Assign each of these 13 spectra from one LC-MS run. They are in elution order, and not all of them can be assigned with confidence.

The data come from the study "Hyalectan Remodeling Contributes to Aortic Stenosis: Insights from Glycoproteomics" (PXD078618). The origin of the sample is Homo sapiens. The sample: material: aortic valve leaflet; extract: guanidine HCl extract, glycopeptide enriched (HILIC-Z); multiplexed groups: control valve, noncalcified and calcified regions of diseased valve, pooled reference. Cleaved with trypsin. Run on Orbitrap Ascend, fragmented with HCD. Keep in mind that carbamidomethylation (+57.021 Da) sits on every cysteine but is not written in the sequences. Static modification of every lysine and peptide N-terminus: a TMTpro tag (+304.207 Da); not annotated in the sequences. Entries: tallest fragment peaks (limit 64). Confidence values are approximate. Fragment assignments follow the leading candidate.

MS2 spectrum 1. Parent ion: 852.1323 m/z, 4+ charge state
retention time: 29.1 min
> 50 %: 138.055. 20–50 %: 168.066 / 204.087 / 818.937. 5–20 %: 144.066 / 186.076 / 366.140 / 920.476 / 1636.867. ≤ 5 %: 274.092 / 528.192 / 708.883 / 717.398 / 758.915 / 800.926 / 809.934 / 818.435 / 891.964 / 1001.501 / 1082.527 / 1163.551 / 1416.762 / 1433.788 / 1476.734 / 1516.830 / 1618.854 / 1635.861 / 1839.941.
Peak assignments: no assignments
Proposed sequence: unassigned

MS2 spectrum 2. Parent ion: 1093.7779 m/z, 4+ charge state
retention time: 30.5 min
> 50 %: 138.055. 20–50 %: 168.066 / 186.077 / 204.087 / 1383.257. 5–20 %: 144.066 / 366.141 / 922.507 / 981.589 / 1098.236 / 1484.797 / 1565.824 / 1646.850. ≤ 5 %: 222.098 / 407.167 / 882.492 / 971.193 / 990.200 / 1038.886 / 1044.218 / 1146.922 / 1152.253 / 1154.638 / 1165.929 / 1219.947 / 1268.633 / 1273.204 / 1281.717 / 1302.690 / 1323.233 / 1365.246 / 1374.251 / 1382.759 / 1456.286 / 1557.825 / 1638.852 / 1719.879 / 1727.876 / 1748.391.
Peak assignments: no assignments
Proposed sequence: no confident match

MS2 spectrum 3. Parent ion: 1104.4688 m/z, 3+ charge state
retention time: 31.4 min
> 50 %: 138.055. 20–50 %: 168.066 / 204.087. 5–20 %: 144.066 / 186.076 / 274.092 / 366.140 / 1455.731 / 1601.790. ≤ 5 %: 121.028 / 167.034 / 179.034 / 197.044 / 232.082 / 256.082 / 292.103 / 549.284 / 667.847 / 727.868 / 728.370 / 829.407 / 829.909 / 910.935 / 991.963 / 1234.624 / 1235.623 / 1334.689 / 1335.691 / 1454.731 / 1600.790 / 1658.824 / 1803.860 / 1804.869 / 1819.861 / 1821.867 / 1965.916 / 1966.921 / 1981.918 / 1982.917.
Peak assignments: no assignments
Proposed sequence: unidentified

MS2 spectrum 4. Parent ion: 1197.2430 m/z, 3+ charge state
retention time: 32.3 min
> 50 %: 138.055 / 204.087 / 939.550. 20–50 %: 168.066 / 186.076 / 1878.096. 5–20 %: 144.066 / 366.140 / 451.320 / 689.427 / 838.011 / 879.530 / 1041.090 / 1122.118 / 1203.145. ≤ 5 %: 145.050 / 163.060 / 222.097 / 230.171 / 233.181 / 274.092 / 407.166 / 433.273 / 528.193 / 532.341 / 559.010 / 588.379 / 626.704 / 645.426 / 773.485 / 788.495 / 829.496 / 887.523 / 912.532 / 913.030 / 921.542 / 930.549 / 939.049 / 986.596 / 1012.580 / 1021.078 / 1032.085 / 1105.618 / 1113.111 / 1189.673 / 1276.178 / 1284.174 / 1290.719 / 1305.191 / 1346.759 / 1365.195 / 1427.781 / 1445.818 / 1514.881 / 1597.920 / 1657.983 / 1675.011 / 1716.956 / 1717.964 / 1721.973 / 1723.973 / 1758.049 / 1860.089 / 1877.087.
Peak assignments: 451.320 [y1], 588.379 [y2], 689.427 [y3], 788.495 [y4], 433.273 [b1], 532.341 [b2], 645.426 [b3], 773.485 [b4], 887.523 [b5], 986.596 [b6], 1012.580 [y6-H2O], 138.055 [HexNAc fragment oxonium], 144.066 [HexNAc fragment oxonium], 168.066 [HexNAc-2H2O oxonium], 186.076 [HexNAc-H2O oxonium], 204.087 [HexNAc oxonium], 366.140 [HexHexNAc oxonium], 528.193 [Hex2HexNAc oxonium], 559.010 [Y0^3+], 626.704 [Y1^3+], 838.011 [Y0^2+], 939.550 [Y1^2+], 1041.090 [Y2^2+], 1122.118 [Y3^2+], 1203.145 [Y4^2+], 1284.174 [Y5^2+], 1675.011 [Y0], 1878.096 [Y1]
Proposed sequence: QVIQNVTHK carrying about 1915 Da of N-glycan of unsettled composition - very likely

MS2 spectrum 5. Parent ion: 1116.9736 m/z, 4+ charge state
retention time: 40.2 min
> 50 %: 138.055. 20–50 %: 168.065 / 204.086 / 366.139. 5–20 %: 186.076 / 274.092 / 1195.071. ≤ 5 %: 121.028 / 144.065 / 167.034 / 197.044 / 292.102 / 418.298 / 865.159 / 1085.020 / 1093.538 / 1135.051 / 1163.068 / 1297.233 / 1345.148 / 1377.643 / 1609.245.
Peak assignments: no assignments
Proposed sequence: unassigned

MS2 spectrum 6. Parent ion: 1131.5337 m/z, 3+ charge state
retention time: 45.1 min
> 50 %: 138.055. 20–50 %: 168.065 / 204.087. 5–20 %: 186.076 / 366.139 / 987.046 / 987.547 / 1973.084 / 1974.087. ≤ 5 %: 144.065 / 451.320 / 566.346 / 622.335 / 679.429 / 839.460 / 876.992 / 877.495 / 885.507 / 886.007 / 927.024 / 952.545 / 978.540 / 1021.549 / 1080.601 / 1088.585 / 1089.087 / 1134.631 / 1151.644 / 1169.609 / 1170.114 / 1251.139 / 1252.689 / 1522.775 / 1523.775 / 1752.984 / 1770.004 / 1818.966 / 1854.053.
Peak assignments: 451.320 [y1], 566.346 [y2], 679.429 [y3], 839.460 [y4], 952.545 [y5], 1080.601 [y6], 1151.644 [y7], 1252.689 [y8], 138.055 [HexNAc fragment oxonium], 144.065 [HexNAc fragment oxonium], 168.065 [HexNAc-2H2O oxonium], 186.076 [HexNAc-H2O oxonium], 204.087 [HexNAc oxonium], 366.139 [HexHexNAc oxonium], 885.507 [Y0^2+], 987.046 [Y1^2+], 1088.585 [Y2^2+], 1169.609 [Y3^2+], 1770.004 [Y0], 1973.084 [Y1], 886.007 [Y0^2+ 13C], 987.547 [Y1^2+ 13C], 1089.087 [Y2^2+ 13C], 1170.114 [Y3^2+ 13C], 1974.087 [Y1 13C]
Proposed sequence: N(HexNAc4Hex5)VTAQICIDK - very likely
Backbone bonds with an ion: 8 of 9

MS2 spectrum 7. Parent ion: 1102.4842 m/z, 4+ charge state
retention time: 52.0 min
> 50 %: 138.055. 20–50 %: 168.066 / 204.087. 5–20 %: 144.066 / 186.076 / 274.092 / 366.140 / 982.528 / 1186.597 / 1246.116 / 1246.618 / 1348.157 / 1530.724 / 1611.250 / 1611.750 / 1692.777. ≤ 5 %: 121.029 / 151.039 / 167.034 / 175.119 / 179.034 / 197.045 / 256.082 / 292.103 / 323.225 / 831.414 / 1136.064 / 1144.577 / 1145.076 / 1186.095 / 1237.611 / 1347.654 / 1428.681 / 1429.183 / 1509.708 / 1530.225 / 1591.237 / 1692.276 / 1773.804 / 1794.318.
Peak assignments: no assignments
Proposed sequence: none found

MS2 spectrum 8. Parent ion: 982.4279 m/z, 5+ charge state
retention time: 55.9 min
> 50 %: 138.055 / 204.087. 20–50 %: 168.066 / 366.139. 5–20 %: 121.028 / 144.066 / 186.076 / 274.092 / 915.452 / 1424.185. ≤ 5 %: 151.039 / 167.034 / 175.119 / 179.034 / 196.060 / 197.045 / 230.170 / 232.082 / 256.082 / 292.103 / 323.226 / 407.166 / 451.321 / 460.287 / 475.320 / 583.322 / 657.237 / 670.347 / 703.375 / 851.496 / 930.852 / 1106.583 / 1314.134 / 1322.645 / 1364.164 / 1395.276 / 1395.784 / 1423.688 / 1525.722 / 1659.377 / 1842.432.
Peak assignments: no assignments
Proposed sequence: no peptide assigned

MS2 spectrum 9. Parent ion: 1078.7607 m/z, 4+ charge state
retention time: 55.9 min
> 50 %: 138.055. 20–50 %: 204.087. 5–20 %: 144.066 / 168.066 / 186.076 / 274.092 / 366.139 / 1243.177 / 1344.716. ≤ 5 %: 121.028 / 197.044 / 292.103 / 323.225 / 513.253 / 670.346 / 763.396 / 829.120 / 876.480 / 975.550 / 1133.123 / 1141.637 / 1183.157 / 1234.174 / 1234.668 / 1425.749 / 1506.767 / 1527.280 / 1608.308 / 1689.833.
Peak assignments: 513.253 [y4], 763.396 [y6], 876.480 [y7], 975.550 [y8], 138.055 [HexNAc fragment oxonium], 144.066 [HexNAc fragment oxonium], 168.066 [HexNAc-2H2O oxonium], 186.076 [HexNAc-H2O oxonium], 204.087 [HexNAc oxonium], 366.139 [HexHexNAc oxonium], 829.120 [Y1^3+], 1141.637 [Y0^2+], 1243.177 [Y1^2+], 1344.716 [Y2^2+], 1425.749 [Y3^2+], 1506.767 [Y4^2+]
Proposed sequence: NSFNISNLLVLHLSHNR plus an N-glycan near 2029 Da; its composition is open, taking the precursor as the M+1 isotope peak - very likely

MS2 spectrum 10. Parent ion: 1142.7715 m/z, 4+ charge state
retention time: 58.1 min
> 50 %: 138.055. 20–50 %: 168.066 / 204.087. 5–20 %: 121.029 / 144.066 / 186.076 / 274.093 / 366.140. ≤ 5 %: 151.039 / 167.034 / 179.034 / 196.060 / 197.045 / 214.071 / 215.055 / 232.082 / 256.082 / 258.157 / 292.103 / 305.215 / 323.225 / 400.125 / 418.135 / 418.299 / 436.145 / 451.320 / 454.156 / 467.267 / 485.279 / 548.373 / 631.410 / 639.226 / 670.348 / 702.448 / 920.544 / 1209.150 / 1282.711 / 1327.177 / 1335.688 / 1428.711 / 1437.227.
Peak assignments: no assignments
Proposed sequence: unidentified

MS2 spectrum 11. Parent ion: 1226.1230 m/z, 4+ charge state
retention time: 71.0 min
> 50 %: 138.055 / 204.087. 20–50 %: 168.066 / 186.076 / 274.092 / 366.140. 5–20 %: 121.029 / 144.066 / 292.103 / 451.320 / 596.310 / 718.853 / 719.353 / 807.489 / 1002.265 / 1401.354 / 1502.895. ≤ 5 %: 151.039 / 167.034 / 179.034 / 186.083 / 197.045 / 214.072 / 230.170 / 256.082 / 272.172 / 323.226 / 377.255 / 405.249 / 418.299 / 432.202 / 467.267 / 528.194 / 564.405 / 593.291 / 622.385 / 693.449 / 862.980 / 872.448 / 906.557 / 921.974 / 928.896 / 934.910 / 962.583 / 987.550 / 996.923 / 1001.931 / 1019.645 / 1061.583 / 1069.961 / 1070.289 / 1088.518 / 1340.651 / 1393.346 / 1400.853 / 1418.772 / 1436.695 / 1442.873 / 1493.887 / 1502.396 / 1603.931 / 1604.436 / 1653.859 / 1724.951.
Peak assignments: 451.320 [y1], 564.405 [y2], 693.449 [y3], 807.489 [y4], 906.557 [y5], 1019.645 [y6], 418.299 [b1], 138.055 [HexNAc fragment oxonium], 144.066 [HexNAc fragment oxonium], 168.066 [HexNAc-2H2O oxonium], 186.076 [HexNAc-H2O oxonium], 204.087 [HexNAc oxonium], 274.092 [NeuAc-H2O oxonium], 292.103 [NeuAc oxonium], 366.140 [HexHexNAc oxonium], 528.194 [Hex2HexNAc oxonium], 1001.931 [Y1^3+], 1400.853 [Y0^2+], 1502.396 [Y1^2+], 1603.931 [Y2^2+], 1604.436 [Y2^2+ 13C]
Proposed sequence: IFLKEVNDTLLVNELK, glycosylated (about 2101 Da of glycan, composition uncertain) - very likely

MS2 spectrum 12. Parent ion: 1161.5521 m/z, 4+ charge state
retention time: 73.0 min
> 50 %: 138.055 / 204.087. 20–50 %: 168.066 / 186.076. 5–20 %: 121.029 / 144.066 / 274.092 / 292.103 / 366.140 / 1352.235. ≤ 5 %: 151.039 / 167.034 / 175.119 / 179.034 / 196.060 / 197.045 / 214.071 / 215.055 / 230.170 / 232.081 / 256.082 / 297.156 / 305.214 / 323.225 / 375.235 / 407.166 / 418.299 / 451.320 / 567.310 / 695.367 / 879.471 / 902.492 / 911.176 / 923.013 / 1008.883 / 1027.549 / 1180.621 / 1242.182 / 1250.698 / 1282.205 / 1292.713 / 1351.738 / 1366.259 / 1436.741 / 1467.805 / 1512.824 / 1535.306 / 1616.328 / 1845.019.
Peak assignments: no assignments
Proposed sequence: not identified

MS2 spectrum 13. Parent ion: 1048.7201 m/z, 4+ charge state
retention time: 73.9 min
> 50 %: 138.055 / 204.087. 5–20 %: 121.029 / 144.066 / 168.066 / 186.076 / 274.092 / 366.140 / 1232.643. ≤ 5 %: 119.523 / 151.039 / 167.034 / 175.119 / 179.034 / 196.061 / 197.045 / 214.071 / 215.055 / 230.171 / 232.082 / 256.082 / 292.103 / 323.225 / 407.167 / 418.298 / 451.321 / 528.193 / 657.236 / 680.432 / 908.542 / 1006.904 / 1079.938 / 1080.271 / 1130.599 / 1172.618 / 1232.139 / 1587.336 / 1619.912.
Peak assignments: 175.119 [y1], 418.298 [b1], 680.432 [b3], 908.542 [b5], 138.055 [HexNAc fragment oxonium], 144.066 [HexNAc fragment oxonium], 168.066 [HexNAc-2H2O oxonium], 186.076 [HexNAc-H2O oxonium], 204.087 [HexNAc oxonium], 366.140 [HexHexNAc oxonium], 528.193 [Hex2HexNAc oxonium], 1130.599 [Y0^2+], 1232.139 [Y1^2+], 1232.643 [Y1^2+ 13C]
Proposed sequence: IYVLDGTQNDTAFVFPR, glycosylated (about 1931 Da of glycan, composition uncertain), taking the precursor as the M+1 isotope peak - very likely